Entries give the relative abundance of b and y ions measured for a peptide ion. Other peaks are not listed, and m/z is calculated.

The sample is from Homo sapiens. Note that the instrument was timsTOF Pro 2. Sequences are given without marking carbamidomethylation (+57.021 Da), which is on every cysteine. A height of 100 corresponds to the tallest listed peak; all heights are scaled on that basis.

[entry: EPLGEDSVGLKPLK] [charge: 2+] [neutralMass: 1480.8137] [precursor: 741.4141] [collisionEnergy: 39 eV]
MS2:
(260.197, 77.05) y2
(357.250, 61.91) y3
(485.345, 55.52) y4
(526.251, 65.14) b5
(598.429, 75.24) y5
(655.450, 100.00) y6
(728.310, 47.24) b7
(754.519, 48.63) y7
(841.551, 40.82) y8
(956.578, 48.63) y9
(1085.620, 55.03) y10
(1125.579, 40.36) b11
(1142.642, 61.47) y11
(1255.726, 31.64) y12
//

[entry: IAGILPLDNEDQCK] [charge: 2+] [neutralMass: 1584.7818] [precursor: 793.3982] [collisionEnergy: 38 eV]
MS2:
(242.150, 49.19) b3
(355.234, 36.11) b4
(468.318, 100.00) b5
(550.229, 14.98) y4
(679.272, 36.89) y5
(793.315, 41.97) y6
(908.341, 28.34) y7
(1021.425, 12.83) y8
(1036.567, 23.27) b10
(1118.478, 52.39) y9
(1151.594, 27.27) b11
(1231.562, 29.69) y10
(1401.668, 13.64) y12
//

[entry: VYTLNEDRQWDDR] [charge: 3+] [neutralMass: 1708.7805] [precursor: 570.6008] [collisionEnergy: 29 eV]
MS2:
(263.139, 36.06) b2
(290.146, 27.39) y2
(364.187, 19.06) b3
(495.723, 22.36) y7++
(560.275, 19.37) b9++
(617.266, 14.33) y9++
(673.808, 20.47) y10++
(710.828, 24.72) b11++
(719.311, 17.32) y5
(724.332, 100.00) y11++
(805.863, 74.02) y12++
//

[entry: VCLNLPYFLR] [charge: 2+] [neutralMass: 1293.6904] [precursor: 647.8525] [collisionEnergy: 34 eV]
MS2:
(260.106, 97.75) b2
(600.317, 100.00) b5
(695.388, 68.41) y5
(922.515, 79.69) y7
(1035.599, 74.41) y8
//

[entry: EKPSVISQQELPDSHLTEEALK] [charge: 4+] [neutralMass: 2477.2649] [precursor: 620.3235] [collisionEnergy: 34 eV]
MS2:
(258.145, 36.13) b2
(331.234, 45.39) y3
(460.277, 58.25) y4
(470.759, 53.03) y8++
(541.298, 81.10) b5
(571.788, 66.26) y10++
(589.319, 49.00) y5
(620.314, 100.00) y11++
(620.333, 68.65) b11++
(654.382, 74.71) b6
(676.856, 66.26) y12++
(690.367, 68.26) y6
(741.378, 17.27) y13++
(741.414, 43.77) b7
(769.888, 76.32) b14++
(803.451, 47.80) y7
(805.407, 54.64) y14++
(838.418, 60.64) b15++
(869.436, 55.42) y15++
(940.510, 51.03) y8
(1027.542, 52.20) y9
(1126.574, 26.90) b10
(1142.569, 36.94) y10
(1352.706, 48.58) y12
//